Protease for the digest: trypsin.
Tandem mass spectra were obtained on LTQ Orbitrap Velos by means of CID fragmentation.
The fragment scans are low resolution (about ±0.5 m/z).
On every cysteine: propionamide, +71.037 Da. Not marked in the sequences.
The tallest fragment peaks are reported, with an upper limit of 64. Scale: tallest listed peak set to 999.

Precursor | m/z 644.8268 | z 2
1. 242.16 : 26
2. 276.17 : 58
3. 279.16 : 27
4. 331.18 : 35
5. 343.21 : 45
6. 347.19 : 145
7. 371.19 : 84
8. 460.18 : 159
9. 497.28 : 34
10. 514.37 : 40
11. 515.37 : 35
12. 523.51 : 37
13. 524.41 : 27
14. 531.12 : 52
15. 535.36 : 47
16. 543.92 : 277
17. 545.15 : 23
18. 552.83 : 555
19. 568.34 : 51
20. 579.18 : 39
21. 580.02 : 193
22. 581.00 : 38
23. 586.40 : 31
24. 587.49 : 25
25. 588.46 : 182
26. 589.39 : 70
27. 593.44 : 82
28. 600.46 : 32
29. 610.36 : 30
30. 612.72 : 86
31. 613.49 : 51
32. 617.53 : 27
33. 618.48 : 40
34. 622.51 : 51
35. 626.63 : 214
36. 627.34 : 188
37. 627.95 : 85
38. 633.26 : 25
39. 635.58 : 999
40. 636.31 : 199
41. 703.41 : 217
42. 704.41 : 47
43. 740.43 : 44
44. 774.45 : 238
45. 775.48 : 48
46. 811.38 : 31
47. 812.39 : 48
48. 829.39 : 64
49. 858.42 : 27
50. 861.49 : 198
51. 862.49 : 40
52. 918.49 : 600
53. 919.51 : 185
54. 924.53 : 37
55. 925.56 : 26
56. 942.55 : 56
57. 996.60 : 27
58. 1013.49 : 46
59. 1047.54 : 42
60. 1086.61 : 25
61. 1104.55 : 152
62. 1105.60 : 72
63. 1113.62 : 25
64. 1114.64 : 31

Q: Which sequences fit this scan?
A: LAGEGSANELATR
Probability correct: 99%

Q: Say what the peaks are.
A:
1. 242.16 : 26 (b3)
2. 276.17 : 58 (y2)
3. 279.16 : 27 (?)
4. 331.18 : 35 (?)
5. 343.21 : 45 (a4)
6. 347.19 : 145 (y3)
7. 371.19 : 84 (b4)
8. 460.18 : 159 (y4 or y9 2+)
9. 497.28 : 34 (b6-H2O)
10. 514.37 : 40 (?)
11. 515.37 : 35 (?)
12. 523.51 : 37 (?)
13. 524.41 : 27 (?)
14. 531.12 : 52 (?)
15. 535.36 : 47 (?)
16. 543.92 : 277 (y11-H2O 2+)
17. 545.15 : 23 (?)
18. 552.83 : 555 (y11 2+)
19. 568.34 : 51 (b7-H2O)
20. 579.18 : 39 (?)
21. 580.02 : 193 (?)
22. 581.00 : 38 (?)
23. 586.40 : 31 (b7)
24. 587.49 : 25 (?)
25. 588.46 : 182 (y12 2+)
26. 589.39 : 70 (y5)
27. 593.44 : 82 (?)
28. 600.46 : 32 (?)
29. 610.36 : 30 (?)
30. 612.72 : 86 (?)
31. 613.49 : 51 (?)
32. 617.53 : 27 (?)
33. 618.48 : 40 (?)
34. 622.51 : 51 (?)
35. 626.63 : 214 (?)
36. 627.34 : 188 (?)
37. 627.95 : 85 (?)
38. 633.26 : 25 (?)
39. 635.58 : 999 (precursor-H2O 2+)
40. 636.31 : 199 (?)
41. 703.41 : 217 (y6)
42. 704.41 : 47 (y6 M+1)
43. 740.43 : 44 (?)
44. 774.45 : 238 (y7)
45. 775.48 : 48 (y7 M+1)
46. 811.38 : 31 (b9-H2O)
47. 812.39 : 48 (b9-NH3)
48. 829.39 : 64 (b9)
49. 858.42 : 27 (?)
50. 861.49 : 198 (y8)
51. 862.49 : 40 (y8 M+1)
52. 918.49 : 600 (y9)
53. 919.51 : 185 (y9 M+1)
54. 924.53 : 37 (b10-H2O)
55. 925.56 : 26 (?)
56. 942.55 : 56 (b10)
57. 996.60 : 27 (?)
58. 1013.49 : 46 (b11)
59. 1047.54 : 42 (y10)
60. 1086.61 : 25 (?)
61. 1104.55 : 152 (y11)
62. 1105.60 : 72 (y11 M+1)
63. 1113.62 : 25 (?)
64. 1114.64 : 31 (b12)